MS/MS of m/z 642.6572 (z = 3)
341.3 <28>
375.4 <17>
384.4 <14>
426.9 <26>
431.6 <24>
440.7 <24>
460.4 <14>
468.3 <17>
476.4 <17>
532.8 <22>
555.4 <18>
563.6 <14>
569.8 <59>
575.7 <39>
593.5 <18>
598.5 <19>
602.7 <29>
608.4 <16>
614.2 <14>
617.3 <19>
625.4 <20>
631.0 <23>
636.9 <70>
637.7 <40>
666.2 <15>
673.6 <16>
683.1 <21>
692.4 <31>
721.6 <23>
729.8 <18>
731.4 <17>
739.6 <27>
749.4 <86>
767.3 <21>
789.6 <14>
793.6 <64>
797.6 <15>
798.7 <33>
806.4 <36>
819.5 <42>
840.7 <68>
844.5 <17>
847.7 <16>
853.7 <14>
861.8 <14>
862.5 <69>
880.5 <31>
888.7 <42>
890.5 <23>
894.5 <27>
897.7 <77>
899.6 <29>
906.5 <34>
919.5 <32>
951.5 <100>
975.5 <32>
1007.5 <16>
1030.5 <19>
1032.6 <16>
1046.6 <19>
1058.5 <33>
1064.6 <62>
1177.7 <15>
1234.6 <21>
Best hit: not identified

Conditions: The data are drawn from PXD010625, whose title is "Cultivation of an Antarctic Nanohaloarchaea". The sample: run type: fraction series; organism: Candidatus Nanohaloarchaeum antarcticus with Halorubrum lacusprofundi (enrichment co-culture); material: cells (whole cell protein extract); extract: SDS-PAGE gel slice, in-gel trypsin digest; fraction: gel slice 52-95 kDa. Digest: trypsin. The experiment used Orbitrap Fusion Lumos as its mass spectrometer. MS2 resolution: low (0.5 m/z tolerance).